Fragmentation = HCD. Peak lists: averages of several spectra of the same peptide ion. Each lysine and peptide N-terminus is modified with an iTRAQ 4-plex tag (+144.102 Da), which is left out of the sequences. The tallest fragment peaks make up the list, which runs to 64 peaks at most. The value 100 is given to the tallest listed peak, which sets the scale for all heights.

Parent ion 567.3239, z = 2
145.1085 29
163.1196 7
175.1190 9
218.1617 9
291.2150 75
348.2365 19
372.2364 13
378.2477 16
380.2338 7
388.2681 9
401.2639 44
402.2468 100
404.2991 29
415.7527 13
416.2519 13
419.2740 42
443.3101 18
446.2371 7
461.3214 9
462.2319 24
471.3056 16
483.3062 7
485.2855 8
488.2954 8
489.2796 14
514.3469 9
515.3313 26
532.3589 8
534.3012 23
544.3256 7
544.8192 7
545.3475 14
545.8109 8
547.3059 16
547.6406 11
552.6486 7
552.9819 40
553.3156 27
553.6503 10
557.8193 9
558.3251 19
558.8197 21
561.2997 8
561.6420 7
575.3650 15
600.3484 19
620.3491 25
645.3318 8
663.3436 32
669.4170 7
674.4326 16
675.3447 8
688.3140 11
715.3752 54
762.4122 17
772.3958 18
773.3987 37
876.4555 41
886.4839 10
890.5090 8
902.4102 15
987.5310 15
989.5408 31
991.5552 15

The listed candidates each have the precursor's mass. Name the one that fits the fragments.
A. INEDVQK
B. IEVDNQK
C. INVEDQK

Choice C, INVEDQK.

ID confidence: high
Annotation: 145.1085 (intact tag), 291.2150 (y(1)), 372.2364 (b(2)), 401.2639 (y(2)-H2O), 402.2468 (y(2)-NH3), 419.2740 (y(2)), 443.3101 (a(3)), 471.3056 (b(3)), 534.3012 (y(3)), 558.3251 (prec-H2O++), 558.8197 (prec-H2O++ isotope), 600.3484 (b(4)), 645.3318 (y(4)-H2O), 663.3436 (y(4)), 715.3752 (b(5)), 762.4122 (y(5)), 876.4555 (y(6))